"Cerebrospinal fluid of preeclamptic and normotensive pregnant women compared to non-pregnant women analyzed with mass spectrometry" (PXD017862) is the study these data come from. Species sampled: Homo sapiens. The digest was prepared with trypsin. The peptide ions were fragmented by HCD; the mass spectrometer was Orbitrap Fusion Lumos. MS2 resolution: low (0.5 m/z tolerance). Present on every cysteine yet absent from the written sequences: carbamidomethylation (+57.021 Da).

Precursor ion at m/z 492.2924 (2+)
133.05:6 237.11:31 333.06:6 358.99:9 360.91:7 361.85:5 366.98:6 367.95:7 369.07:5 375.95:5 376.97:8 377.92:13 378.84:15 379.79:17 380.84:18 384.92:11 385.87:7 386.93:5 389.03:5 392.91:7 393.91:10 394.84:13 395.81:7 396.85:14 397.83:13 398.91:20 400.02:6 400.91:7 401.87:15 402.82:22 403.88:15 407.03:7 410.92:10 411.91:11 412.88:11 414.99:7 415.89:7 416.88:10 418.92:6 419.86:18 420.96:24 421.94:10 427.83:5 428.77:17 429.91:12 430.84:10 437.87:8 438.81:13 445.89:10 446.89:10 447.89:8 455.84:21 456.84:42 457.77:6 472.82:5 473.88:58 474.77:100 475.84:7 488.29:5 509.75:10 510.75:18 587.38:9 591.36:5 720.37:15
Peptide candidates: no confident match
Neutral mass: 982.570 Da